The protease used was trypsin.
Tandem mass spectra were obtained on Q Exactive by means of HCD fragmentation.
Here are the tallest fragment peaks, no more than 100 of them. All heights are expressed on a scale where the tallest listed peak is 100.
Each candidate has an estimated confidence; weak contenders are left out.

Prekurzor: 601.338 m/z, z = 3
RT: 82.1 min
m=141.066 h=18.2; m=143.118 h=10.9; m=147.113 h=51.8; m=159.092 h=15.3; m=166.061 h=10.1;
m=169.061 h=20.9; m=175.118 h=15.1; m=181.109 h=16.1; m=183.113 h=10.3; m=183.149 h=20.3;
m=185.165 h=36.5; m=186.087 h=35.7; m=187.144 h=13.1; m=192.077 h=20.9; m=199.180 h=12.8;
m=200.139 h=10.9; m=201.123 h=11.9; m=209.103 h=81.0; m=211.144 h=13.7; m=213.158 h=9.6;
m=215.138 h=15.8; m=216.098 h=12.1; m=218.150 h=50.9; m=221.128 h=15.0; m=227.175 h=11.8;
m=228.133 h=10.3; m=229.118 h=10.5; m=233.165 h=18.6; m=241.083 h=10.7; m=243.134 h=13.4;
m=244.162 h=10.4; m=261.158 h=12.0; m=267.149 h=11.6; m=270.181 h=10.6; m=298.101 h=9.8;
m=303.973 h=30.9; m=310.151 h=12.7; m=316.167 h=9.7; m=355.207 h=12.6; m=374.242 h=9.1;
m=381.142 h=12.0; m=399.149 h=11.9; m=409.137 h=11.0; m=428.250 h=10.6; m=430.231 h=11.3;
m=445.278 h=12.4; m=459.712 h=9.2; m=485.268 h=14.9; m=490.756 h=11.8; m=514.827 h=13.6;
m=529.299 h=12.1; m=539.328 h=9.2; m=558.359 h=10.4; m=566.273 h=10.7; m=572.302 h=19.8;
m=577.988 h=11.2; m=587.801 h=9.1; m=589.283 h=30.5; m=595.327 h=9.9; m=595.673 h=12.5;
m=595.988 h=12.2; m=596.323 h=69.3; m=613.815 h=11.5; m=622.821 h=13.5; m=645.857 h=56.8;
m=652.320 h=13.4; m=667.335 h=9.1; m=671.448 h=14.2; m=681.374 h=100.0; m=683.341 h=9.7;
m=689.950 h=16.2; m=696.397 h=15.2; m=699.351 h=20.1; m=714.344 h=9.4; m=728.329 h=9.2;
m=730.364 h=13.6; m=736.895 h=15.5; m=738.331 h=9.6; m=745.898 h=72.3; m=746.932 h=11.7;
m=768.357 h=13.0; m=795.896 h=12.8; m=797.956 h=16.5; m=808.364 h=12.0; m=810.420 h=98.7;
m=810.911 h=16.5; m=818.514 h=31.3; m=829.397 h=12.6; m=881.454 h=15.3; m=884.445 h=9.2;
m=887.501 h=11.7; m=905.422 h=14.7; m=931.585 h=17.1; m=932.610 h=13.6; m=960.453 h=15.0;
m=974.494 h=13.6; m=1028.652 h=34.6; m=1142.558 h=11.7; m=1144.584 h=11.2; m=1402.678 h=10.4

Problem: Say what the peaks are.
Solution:
* 147.113 = y1
* 218.150 = y2
* 445.278 = y4
* 558.359 = y5
* 671.448 = y6
* 818.514 = y7
* 931.585 = y8
* 1028.652 = y9
* 514.827 = y9^2
* 696.397 = y12^2
* 746.932 = y13^2
* 209.103 = b2
* 310.151 = b3
* 566.273 = b10^2
* 622.821 = b11^2
* 200.139 = y2-H2O
* 201.123 = y2-NH3
* 428.250 = y4-NH3
* 613.815 = b11-H2O^2
* 181.109 = a2
* 595.327 = parent-H2O^3
* 595.673 = parent-NH3^3
* 374.242 = int. LFL

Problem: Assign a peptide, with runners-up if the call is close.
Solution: AHTTPEHPLFLLLNAK (prob. 0.99)

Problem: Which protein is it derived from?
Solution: Disco interacting A (DIP2A, A0A3Q1MEE5), residues 988 to 1003.

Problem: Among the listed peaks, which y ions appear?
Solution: y1, y2, y4, y5, y6, y7, y8, y9, y12 and y13.